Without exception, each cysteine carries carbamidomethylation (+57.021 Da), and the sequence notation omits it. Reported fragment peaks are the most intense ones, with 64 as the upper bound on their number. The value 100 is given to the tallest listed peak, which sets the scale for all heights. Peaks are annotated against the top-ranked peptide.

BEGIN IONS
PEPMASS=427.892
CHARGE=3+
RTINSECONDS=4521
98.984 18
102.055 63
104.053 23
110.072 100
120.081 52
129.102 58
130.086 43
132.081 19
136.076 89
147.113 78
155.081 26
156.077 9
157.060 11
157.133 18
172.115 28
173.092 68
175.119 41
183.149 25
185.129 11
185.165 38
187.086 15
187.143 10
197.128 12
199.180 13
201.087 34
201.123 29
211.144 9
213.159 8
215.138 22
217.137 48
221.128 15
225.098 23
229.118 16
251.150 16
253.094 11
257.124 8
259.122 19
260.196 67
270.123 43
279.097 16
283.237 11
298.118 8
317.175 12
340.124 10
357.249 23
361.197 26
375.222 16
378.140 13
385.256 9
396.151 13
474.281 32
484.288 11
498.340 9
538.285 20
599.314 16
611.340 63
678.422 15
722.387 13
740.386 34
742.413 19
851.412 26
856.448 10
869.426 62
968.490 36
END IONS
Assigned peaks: 175.119 = y(1), 361.197 = y(2), 474.281 = y(3), 611.340 = y(4), 740.386 = y(5), 869.426 = y(6), 968.490 = y(7), 201.087 = b(2), 851.412 = y(6)-H2O, 173.092 = a(2), 378.140 = int EEH-H2O, 396.151 = int EEH, 102.055 = imm. E, 110.072 = imm. H
Match: AEIVEEHLWR, probability 99%
Elemental formula: C58H88N16O17
Theoretical neutral mass: 1280.6513 Da
Explained intensity: 35%
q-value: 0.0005
Stretches of unproven order: A1-E2

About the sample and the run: Sample species: Schistosoma mansoni. Conditions of this sample: material: male posterior third (back end); time: adult, 45 days after mouse infection; sex: male. The digest was prepared with trypsin.